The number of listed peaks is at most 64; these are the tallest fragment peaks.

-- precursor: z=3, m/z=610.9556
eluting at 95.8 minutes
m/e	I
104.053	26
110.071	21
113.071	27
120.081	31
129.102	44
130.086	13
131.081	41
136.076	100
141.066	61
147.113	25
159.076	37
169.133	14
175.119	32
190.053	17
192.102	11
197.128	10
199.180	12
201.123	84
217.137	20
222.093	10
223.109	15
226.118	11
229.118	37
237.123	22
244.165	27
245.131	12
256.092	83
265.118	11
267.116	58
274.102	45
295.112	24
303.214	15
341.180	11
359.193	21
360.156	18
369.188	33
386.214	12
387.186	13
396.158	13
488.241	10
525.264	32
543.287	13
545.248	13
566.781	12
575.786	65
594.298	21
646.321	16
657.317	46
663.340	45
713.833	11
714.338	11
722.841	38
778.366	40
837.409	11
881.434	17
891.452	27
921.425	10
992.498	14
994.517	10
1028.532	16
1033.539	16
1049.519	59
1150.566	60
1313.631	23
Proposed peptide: GTDIMYTGTLDC[Propionamide]WRK 0.75
Observed mass: 1829.845 Da
Ion assignments:
immonium M	104.053
y1-H2O	129.102
y1-NH3	130.086
a2	131.081
immonium Y	136.076
b2-H2O	141.066
y1	147.113
b2	159.076
internal-DI-CO	201.123
internal-IM-CO	217.137
internal-DI	229.118
internal-YT-CO	237.123
internal-IM	245.131
b3-H2O	256.092
internal-YT	265.118
internal-MY-CO	267.116
b3	274.102
internal-MY	295.112
y2	303.214
a4	359.193
internal-DIM	360.156
b4	387.186
internal-MYT	396.158
y7-NH3^2	488.241
y8^2	525.264
y9-H2O^2	566.781
y9^2	575.786
y10^2	657.317
y4	663.340
y11-H2O^2	713.833
y11-H2O^2+i	714.338
y11^2	722.841
y5	778.366
y6	891.452
y7	992.498
y8	1049.519
y9	1150.566
y10	1313.631

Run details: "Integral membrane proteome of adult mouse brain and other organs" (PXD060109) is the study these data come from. The sample is from Mus musculus. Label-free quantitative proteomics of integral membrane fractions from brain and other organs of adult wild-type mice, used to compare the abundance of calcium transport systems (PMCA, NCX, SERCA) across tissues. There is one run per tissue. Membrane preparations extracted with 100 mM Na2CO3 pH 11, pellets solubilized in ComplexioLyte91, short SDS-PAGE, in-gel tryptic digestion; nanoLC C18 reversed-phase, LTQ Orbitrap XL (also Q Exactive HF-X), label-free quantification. The sample: genotype: wild type; material: intestine; extract: integral membrane fraction (carbonate-extracted); time: adult. Cleavage enzyme: trypsin.